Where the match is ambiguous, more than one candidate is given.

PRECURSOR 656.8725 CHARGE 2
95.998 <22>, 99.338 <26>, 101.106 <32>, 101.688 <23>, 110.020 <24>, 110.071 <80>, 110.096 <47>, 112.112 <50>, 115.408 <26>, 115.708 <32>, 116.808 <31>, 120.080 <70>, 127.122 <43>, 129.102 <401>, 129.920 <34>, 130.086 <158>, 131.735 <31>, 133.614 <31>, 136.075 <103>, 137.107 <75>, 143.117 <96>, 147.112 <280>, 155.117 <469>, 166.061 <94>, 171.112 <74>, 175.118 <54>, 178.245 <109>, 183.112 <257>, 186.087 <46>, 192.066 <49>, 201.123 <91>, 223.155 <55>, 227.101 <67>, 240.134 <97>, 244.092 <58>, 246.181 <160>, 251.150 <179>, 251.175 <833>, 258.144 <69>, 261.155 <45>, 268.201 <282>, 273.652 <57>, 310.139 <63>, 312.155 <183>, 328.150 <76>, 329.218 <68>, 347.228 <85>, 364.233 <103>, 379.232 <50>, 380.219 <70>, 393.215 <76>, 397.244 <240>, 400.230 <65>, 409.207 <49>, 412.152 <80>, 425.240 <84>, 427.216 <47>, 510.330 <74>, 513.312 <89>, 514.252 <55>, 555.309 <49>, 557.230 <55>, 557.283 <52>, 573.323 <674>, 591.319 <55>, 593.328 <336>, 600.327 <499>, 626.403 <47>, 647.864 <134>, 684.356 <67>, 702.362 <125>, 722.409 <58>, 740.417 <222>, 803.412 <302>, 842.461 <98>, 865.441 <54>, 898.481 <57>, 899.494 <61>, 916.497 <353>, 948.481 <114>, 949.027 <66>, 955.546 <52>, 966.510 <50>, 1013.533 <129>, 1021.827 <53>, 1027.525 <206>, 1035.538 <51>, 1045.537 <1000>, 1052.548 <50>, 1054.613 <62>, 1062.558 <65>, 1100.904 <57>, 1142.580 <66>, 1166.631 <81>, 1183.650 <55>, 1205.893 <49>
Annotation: 101.106 = K immonium, 112.112 = a1, 129.102 = y1-H2O, 130.086 = y1-NH3, 147.112 = y1, 183.112 = int TV-H2O, 201.123 = int TV, 227.101 = int EP, 240.134 = int KE-H2O, 246.181 = y2, 251.175 = b2-NH3, 258.144 = int KE, 268.201 = b2, 310.139 = int TEP-H2O, 328.150 = int TEP, 329.218 = y3-H2O, 347.228 = y3, 379.232 = b3-H2O, 380.219 = b3-NH3, 397.244 = b3, 427.216 = int PETV, 510.330 = b4, 555.309 = y5-H2O, 573.323 = y5, 647.864 = parent-H2O 2+, 684.356 = y6-H2O, 702.362 = y6, 722.409 = b6-H2O, 740.417 = b6, 803.412 = y7, 898.481 = y8-H2O, 916.497 = y8, 966.510 = b8, 1027.525 = y9-H2O, 1045.537 = y9, 1166.631 = b10
ID: [Delta:H(2)C(2)]-IKELTEPETVK
Probability: 0.85
Mods: an acetaldehyde adduct on the N-terminus
Precursor neutral mass: 1311.730 Da

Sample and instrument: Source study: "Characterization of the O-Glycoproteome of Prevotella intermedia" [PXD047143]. The sample was prepared from Prevotella intermedia ATCC 25611 = DSM 20706. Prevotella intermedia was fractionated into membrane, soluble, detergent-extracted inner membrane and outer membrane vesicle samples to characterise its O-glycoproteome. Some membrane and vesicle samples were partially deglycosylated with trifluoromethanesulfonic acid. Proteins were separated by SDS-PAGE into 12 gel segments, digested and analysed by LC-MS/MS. The sample: strain: ATCC 25611. Enzyme: trypsin. The instrument in this experiment was Orbitrap Fusion Lumos.